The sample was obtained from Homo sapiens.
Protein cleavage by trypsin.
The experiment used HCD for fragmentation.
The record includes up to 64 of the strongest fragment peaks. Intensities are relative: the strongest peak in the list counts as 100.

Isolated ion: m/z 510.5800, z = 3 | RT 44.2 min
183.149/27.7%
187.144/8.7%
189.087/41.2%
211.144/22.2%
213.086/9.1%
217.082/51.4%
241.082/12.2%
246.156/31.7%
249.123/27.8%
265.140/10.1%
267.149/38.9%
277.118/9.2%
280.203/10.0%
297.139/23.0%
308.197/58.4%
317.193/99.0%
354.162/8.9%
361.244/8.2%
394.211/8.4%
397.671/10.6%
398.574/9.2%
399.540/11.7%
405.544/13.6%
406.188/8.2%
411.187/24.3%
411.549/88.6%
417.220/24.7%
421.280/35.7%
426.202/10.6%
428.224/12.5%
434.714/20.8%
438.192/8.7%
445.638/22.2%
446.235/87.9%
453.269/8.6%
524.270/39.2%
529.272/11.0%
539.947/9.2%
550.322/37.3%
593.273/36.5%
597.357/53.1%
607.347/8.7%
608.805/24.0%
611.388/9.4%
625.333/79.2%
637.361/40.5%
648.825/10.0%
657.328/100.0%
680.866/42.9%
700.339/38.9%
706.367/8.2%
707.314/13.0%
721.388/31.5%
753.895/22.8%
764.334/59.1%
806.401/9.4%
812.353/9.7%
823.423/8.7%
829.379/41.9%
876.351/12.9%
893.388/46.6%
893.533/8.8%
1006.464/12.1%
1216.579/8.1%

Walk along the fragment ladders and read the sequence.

Precursor m/z = 510.5800, charge = 3+, neutral mass = 1528.718 Da.

y series, read from the C-terminus, beginning at water plus a proton (19.018):
y2 246.156: +227.138 = a gap that could be A + R, or L/I + N, or Q + V
y3 317.193: +71.037 = A
y4 446.235: +129.042 = E
y5 593.273: +147.038 = M(+15.99)
y6 707.314: +114.041 = N
y7 764.334: +57.020 = G
y8 893.388: +129.054 = E
y9 1006.464: +113.076 = L/I
The gap from the last y ion to the whole peptide (MH+) is 523.26, which corresponds to residues left unassigned

From the N-terminus, the b series, with one proton (1.007) as its origin:
b2 217.082: +216.075 = a gap that could be D + T, or E + S
b4 411.187: +194.105 = possibly P + P
b5 524.270: +113.083 = L/I
b6 637.361: +113.091 = L/I
b(n) 823.423: +186.062 = a gap that could be W, or A + D, or E + G

That gives <gap 216.075><gap 194.105>LLEGNM[Oxidation]EA<gap 227.138>; these steps do not settle the rest. L stands for leucine or isoleucine, which have the same mass.

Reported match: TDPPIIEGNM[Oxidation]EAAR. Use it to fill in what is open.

216.075 Da is TD, whose residues add up to 216.075.
194.105 Da is PP, whose residues add up to 194.106.
227.138 Da is AR, whose residues add up to 227.138.
Its calculated mass is 1528.719 Da, and the precursor gives 1528.718.

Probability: 99%
Ions assigned: y2 +AR at 246.156 | y3 +A at 317.193 | y4 +E at 446.235 | y5 +M[Oxidation] at 593.273 | y5++ at 297.139 | y6 +N at 707.314 | y6++ at 354.162 | y7 +G at 764.334 | y8 +E at 893.388 | y9 +I at 1006.464 | y11++ +PI at 608.805 | y12++ +P at 657.328 | b2 +TD at 217.082 | b4 +PP at 411.187 | b5 +I at 524.270 | b6 +I at 637.361 | b8 +EG at 823.423 | y4-H2O at 428.224 | y5-CH4SO at 529.272 | y5-CH4SO++ at 265.140 | y7-CH4SO at 700.339 | y8-CH4SO at 829.379 | y8-NH3 at 876.351 | y8-H2O++ at 438.192 | y12-CH4SO++ at 625.333 | y12-NH3++ at 648.825 | a2 at 189.087 | internal PI-CO at 183.149 | internal PI at 211.144 | internal DP at 213.086 | internal PPI at 308.197 | internal PPII at 421.280 | internal PIIE at 453.269 | internal PPIIE at 550.322 | internal PPIIEG at 607.347